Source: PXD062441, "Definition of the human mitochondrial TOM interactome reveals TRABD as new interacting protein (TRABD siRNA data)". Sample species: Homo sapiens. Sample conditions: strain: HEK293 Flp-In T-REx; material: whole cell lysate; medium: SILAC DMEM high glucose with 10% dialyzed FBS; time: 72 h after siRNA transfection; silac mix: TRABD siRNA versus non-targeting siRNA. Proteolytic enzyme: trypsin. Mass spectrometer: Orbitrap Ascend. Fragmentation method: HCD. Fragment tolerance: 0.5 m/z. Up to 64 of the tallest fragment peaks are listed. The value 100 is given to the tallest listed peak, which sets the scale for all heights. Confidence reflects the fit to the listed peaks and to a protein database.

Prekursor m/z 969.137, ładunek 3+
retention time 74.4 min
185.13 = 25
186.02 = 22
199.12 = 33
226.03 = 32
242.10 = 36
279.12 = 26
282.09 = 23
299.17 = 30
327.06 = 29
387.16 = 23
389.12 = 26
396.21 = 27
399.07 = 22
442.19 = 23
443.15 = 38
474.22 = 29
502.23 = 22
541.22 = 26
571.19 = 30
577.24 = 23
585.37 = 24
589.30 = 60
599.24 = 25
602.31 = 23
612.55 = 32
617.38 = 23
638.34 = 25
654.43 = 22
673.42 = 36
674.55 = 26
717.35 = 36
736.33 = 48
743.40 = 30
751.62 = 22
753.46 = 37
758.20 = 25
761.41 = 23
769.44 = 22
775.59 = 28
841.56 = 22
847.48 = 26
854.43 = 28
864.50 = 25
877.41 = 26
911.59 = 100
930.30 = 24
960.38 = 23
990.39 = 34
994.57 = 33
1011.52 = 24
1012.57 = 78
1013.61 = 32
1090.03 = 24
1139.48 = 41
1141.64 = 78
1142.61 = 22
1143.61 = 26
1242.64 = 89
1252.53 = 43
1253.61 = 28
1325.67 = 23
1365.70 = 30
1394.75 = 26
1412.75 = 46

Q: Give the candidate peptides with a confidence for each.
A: FDPTQFQDC(+57.02)IIQGLTETGTDLEAVAK(+8.01) - 0.99

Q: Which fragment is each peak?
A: {"911.59": "y9+", "1242.64": "y12+", "1141.64": "y11+", "1012.57": "y10+", "589.30": "b5+", "736.33": "b6+", "1412.75": "y14+", "1252.53": "b10+", "1139.48": "b9+", "753.46": "y7+", "994.57": "y10-H2O+", "199.12": "y4++", "1013.61": "y10+ isotope", "226.03": "y2+", "571.19": "b5-H2O+ or y11++", "1365.70": "b11+", "1253.61": "b10+ isotope", "854.43": "y8+", "396.21": "y4+", "847.48": "b7-NH3+", "1394.75": "y14-H2O+", "638.34": "y6+", "864.50": "b7+", "1142.61": "y11+ isotope"}